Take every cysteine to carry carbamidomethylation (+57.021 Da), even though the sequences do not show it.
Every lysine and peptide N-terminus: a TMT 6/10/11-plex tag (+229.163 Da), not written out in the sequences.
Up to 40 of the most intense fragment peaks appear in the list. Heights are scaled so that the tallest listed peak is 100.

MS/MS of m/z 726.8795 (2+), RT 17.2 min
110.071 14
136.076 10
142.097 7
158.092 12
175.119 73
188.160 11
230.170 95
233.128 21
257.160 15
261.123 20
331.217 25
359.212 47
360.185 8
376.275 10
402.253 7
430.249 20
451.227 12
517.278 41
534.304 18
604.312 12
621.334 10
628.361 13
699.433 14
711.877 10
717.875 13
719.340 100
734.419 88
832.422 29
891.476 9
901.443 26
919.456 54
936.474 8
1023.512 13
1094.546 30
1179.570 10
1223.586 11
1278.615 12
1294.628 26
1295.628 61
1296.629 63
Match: EASSDLSPYVR
Reliability: very strong
Molecular formula: C60[13C]4H102N15[15N]O22
Monoisotopic mass: 1451.7459 Da
Precursor error: -1.0 ppm
Matched intensity: 74%
Cleavages seen: 9 of 10
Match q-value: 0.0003
Protein match: AP-3 complex subunit beta (AP3B1, A0A8V0YIV3)
Protein positions: 171-181
Taxon: Gallus gallus
Measured neutral mass: 1451.744 Da
What each peak is:
719.340 → b5
230.170 → intact tag
734.419 → y6
175.119 → y1
919.456 → b7
359.212 → b1
517.278 → b3
1094.546 → y10
832.422 → b6
901.443 → b7-H2O
331.217 → a1
233.128 → internal PY-CO
261.123 → internal PY
430.249 → b2
534.304 → y4
257.160 → y2-NH3
1023.512 → y9
717.875 → parent-H2O++
604.312 → b4
158.092 → y1-NH3
621.334 → y5
1179.570 → b9
136.076 → immonium Y
936.474 → y8
402.253 → a2

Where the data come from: Organism of origin: Gallus gallus. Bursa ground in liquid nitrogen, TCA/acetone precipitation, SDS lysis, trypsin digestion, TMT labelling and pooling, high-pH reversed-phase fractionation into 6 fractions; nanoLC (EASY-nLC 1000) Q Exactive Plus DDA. Sample conditions: strain: specific-pathogen-free chicken; material: bursa of Fabricius; fraction: 5. Enzyme: trypsin. Instrument: Q Exactive Plus; fragmentation: HCD.